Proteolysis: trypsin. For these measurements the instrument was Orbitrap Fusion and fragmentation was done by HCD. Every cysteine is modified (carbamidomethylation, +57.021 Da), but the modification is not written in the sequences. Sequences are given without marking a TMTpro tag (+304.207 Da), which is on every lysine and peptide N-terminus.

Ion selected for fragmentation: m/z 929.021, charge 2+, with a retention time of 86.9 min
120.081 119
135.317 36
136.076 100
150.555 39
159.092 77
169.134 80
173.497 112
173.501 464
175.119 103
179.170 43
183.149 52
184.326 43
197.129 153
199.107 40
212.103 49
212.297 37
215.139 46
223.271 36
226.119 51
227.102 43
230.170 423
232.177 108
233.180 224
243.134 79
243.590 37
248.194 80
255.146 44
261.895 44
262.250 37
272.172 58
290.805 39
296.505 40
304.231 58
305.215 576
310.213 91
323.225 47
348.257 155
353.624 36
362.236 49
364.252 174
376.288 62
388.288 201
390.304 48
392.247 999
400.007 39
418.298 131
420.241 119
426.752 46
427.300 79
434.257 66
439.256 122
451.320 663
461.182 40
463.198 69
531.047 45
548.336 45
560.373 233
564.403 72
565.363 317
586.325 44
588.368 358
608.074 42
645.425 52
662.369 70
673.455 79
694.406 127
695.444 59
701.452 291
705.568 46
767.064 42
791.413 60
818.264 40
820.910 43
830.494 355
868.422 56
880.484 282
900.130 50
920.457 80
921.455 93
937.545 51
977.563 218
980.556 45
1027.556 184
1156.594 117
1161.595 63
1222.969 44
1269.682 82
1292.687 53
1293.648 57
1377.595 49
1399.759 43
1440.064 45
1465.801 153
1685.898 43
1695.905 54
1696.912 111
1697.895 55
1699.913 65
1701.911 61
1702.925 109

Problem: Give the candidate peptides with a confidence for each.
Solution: SPVIEFWENK
P(correct): 0.99

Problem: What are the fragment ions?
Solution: 120.08 imm. F | 159.09 imm. W | 169.13 int PV-CO | 197.13 int PV | 215.14 int IE-CO | 243.13 int IE | 305.22 intact tag | 310.21 int PVI | 364.25 a1+ | 392.25 b1+ | 439.26 int PVIE | 451.32 y1+ | 463.20 int EFW | 548.34 y2-NH3+ | 560.37 a3+ | 565.36 y2+ | 586.33 int PVIEF | 588.37 b3+ | 673.46 a4+ | 694.41 y3+ | 701.45 b4+ | 830.49 b5+ | 880.48 y4+ | 977.56 b6+ | 1027.56 y5+ | 1156.59 y6+ | 1269.68 y7+ | 1292.69 b8+ | 1465.80 y9+
Probably mixed in: DLEEEIQMLK (2+, m/z 928.52): 564.40 y2+ | 662.37 b3+ | 695.44 y3+ | 791.41 b4+ | 920.46 b5+ | 1161.60 b7+